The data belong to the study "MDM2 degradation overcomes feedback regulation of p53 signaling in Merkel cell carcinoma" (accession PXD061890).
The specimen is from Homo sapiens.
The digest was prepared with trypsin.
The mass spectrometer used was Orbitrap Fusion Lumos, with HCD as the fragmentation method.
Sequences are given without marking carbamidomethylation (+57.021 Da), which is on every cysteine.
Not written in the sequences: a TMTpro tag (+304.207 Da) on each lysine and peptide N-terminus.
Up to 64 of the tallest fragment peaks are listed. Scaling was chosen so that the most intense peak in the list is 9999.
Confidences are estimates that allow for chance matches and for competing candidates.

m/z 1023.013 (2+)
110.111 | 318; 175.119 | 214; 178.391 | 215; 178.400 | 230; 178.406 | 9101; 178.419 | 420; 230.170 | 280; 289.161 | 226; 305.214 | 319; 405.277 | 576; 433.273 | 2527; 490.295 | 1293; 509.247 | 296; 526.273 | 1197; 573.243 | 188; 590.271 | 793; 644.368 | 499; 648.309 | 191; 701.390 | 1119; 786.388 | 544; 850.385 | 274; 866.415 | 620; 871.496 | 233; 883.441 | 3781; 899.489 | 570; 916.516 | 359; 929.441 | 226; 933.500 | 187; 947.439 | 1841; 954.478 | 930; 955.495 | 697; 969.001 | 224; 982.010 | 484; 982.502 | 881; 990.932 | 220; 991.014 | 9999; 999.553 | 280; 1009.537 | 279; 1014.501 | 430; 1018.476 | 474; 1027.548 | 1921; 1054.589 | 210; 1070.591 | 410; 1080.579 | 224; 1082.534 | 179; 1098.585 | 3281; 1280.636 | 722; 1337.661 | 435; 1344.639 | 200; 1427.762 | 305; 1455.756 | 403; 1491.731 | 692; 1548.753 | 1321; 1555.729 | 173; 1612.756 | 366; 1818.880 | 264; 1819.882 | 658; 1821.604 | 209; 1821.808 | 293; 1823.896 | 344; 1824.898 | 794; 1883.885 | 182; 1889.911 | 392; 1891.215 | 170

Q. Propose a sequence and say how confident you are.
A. QGPGGPTQAPPYPGM[Oxidation]NR
Match confidence: 0.99

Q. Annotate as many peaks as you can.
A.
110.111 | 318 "unknown"; 175.119 | 214 "y1"; 178.391 | 215 "unknown"; 178.400 | 230 "unknown"; 178.406 | 9101 "unknown"; 178.419 | 420 "unknown"; 230.170 | 280 "unknown"; 289.161 | 226 "y2"; 305.214 | 319 "whole tag"; 405.277 | 576 "a1"; 433.273 | 2527 "b1"; 490.295 | 1293 "b2"; 509.247 | 296 "unknown"; 526.273 | 1197 "y5-CH4SO"; 573.243 | 188 "y5-NH3"; 590.271 | 793 "y5"; 644.368 | 499 "b4"; 648.309 | 191 "unknown"; 701.390 | 1119 "b5"; 786.388 | 544 "y7-CH4SO"; 850.385 | 274 "y7"; 866.415 | 620 "unknown"; 871.496 | 233 "a7"; 883.441 | 3781 "y8-CH4SO"; 899.489 | 570 "b7"; 916.516 | 359 "unknown"; 929.441 | 226 "unknown"; 933.500 | 187 "unknown"; 947.439 | 1841 "y8"; 954.478 | 930 "y9-CH4SO"; 955.495 | 697 "unknown"; 969.001 | 224 "unknown"; 982.010 | 484 "unknown"; 982.502 | 881 "unknown"; 990.932 | 220 "unknown"; 991.014 | 9999 "precursor-CH4SO^2+"; 999.553 | 280 "a8"; 1009.537 | 279 "b8-H2O"; 1014.501 | 430 "precursor-NH3^2+"; 1018.476 | 474 "y9"; 1027.548 | 1921 "b8"; 1054.589 | 210 "unknown"; 1070.591 | 410 "a9"; 1080.579 | 224 "b9-H2O"; 1082.534 | 179 "y10-CH4SO"; 1098.585 | 3281 "b9"; 1280.636 | 722 "y12-CH4SO"; 1337.661 | 435 "y13-CH4SO"; 1344.639 | 200 "y12"; 1427.762 | 305 "a12"; 1455.756 | 403 "b12"; 1491.731 | 692 "y15-CH4SO"; 1548.753 | 1321 "y16-CH4SO"; 1555.729 | 173 "y15"; 1612.756 | 366 "y16"; 1818.880 | 264 "unknown"; 1819.882 | 658 "unknown"; 1821.604 | 209 "unknown"; 1821.808 | 293 "unknown"; 1823.896 | 344 "unknown"; 1824.898 | 794 "unknown"; 1883.885 | 182 "unknown"; 1889.911 | 392 "unknown"; 1891.215 | 170 "unknown"

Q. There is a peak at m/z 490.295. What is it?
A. The peak at m/z 490.295 is assigned to b2, which represents the first 2 residues (QG), charge 1+.

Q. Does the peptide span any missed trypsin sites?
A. Zero.